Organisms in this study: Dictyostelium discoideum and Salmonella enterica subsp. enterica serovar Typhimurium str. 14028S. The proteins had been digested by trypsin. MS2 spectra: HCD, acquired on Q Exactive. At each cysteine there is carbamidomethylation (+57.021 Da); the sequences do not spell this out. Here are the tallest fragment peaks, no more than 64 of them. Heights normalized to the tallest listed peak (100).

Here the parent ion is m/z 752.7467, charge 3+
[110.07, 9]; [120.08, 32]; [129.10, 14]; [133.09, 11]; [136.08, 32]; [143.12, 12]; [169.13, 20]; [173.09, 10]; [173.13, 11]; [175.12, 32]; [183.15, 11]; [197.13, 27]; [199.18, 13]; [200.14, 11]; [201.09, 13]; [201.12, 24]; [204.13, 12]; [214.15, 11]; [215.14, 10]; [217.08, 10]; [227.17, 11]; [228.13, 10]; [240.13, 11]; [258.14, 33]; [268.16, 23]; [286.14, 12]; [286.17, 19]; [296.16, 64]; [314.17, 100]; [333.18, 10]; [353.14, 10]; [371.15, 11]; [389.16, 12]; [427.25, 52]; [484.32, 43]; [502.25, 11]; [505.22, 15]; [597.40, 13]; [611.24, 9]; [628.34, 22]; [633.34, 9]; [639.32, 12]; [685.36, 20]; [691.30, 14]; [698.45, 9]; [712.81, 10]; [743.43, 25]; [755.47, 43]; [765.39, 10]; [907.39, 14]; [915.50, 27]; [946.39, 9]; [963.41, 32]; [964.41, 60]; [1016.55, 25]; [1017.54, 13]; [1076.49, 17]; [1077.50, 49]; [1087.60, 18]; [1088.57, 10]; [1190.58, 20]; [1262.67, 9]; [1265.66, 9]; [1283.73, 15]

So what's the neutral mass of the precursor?
2255.218 Da, i.e. (m/z − 1.00728) × 3.

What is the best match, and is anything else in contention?
ATSEILGSLTPVATCGTLPLVR
How sure: 0.99

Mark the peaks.
y1+ (175.12), y4+ (484.32), y5+ (597.40), y6+ (698.45), y7+ (755.47), y8+ (915.50), y9+ (1016.55), y10+ (1087.60), y12+ (1283.73), b2+ (173.09), b4+ (389.16), b5+ (502.25), y12-H2O++ (633.34), b4-H2O+ (371.15), LGS-H2O internal (240.13), LGS internal (258.14), PVA internal (268.16)

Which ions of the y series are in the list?
y1, y4, y5, y6, y7, y8, y9, y10 and y12.

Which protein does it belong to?
Acetylornithine deacetylase (argE, P54638, Dictyostelium discoideum), residues 377 to 398.

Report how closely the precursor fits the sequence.
Error -0.6 ppm vs. calculated m/z 752.7471.

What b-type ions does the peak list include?
b2, b4 and b5.